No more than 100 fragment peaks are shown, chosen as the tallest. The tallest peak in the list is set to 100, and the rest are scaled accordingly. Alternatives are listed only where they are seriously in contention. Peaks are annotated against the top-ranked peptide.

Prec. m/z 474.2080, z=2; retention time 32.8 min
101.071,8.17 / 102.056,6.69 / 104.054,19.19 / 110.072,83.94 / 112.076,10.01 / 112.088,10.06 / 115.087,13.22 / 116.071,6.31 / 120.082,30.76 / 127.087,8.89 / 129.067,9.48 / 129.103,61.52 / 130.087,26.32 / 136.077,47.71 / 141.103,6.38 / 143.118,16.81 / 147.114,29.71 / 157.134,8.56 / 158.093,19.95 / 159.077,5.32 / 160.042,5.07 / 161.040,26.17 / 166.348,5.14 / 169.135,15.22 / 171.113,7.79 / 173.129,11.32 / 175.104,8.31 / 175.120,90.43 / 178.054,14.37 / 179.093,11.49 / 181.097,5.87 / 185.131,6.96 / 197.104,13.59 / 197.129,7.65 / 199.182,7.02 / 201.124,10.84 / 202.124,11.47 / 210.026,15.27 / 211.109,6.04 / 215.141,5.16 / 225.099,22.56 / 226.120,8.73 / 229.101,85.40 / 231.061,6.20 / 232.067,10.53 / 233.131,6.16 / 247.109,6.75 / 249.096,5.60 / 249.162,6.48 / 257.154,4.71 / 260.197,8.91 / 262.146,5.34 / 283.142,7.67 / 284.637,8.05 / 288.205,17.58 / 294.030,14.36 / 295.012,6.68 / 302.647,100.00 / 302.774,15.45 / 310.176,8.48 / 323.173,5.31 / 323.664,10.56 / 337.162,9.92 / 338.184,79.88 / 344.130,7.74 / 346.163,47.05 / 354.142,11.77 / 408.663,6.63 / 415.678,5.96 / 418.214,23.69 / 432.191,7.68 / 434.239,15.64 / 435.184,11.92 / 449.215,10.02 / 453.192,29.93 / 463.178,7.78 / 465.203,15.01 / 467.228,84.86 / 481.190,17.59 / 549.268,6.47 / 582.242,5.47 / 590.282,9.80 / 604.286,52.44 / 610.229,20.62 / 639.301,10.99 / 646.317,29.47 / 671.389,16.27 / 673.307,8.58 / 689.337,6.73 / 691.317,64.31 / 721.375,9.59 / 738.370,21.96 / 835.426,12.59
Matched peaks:
| m/z | ion |
|---|---|
| 175.120 | y(1)+ |
| 338.184 | y(2)+ |
| 467.228 | y(3)+ |
| 604.286 | y(4)+ |
| 302.647 | y(4)++ |
| 691.317 | y(5)+ |
| 346.163 | y(5)++ |
| 344.130 | b(3)+ |
| 481.190 | b(4)+ |
| 610.229 | b(5)+ |
| 158.093 | y(1)-NH3+ |
| 449.215 | y(3)-H2O+ |
| 673.307 | y(5)-H2O+ |
| 337.162 | y(5)-H2O++ |
| 463.178 | b(4)-H2O+ |
| 229.101 | a(2)+ |
| 453.192 | a(4)+ |
| 465.203 | parent-H2O++ |
| 173.129 | IS-CO internal |
| 197.104 | SH-CO internal |
| 201.124 | IS internal |
| 225.099 | SH internal |
| 354.142 | SHE internal |
| 102.056 | Imm-E |
| 110.072 | Imm-H |
| 112.088 | Imm-R-NH3 |
| 136.077 | Imm-Y |
Call: C(+39.99)ISHEYR - 70%

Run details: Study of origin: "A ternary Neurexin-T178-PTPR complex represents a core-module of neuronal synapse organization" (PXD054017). Species listed for the study: Mus musculus and Rattus norvegicus. The proteins were cleaved with trypsin. Precursor fragmentation: HCD.